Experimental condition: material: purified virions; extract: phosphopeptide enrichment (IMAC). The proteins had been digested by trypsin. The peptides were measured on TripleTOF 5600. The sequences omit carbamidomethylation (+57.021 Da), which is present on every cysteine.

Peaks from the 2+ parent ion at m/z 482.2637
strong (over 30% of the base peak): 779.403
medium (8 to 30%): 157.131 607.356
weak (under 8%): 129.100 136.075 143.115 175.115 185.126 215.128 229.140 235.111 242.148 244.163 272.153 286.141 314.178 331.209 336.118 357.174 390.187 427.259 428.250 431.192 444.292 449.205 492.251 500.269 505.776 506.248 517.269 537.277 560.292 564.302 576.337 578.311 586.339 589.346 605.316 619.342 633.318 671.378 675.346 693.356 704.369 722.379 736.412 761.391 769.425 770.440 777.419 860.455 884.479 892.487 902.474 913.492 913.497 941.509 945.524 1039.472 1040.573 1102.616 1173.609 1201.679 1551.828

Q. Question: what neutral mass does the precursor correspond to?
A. Neutral mass = 2 × (m/z − 1.00728) = 962.513 Da.

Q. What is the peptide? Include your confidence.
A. ALGDYLGVR [99%]

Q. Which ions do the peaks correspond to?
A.
136.075 → Y immonium
157.131 → a2
185.126 → b2
242.148 → b3
314.178 → y3-NH3
331.209 → y3
336.118 → GDY internal
357.174 → b4
427.259 → y4-NH3
444.292 → y4
607.356 → y5
633.318 → b6
704.369 → y6-H2O
722.379 → y6
761.391 → y7-H2O
779.403 → y7
892.487 → y8

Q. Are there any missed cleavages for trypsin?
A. Count: 0.

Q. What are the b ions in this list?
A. b2, b3, b4 and b6.